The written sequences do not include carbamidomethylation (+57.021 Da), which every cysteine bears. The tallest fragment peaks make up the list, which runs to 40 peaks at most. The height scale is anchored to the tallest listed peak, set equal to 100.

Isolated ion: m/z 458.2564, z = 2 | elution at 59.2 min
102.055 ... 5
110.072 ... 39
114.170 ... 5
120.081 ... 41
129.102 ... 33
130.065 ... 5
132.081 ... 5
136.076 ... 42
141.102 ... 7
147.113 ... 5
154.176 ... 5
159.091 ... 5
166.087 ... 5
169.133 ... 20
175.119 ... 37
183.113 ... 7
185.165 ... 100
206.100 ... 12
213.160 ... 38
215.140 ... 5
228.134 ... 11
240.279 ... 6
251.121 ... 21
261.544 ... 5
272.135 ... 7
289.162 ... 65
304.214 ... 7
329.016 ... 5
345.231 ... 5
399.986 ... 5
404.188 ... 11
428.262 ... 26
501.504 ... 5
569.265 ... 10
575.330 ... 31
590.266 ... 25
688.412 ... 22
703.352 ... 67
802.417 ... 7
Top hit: IVLWDNR 0.99
PTMs: none
Elemental formula: C42H66N12O11
Calculated monoisotopic mass: 914.4974 Da
Error: +0.9 ppm
Explained intensity: 48%
Bond coverage: 6 of 6
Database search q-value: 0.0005
Residues the ladder does not order: none
Marked peaks: {"immonium W": 159.091, "y1": 175.119, "a2": 185.165, "b2": 213.160, "y2-NH3": 272.135, "y2": 289.162, "y3": 404.188, "y4": 590.266, "y5": 703.352, "y6": 802.417}

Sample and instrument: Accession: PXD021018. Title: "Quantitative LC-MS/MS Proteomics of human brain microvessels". The sample derives from Homo sapiens. Sample details: material: brain microvessels; extract: tryptic peptides (FASP). The peptides result from digestion with trypsin. Note that the data were acquired on Q Exactive HF with HCD fragmentation.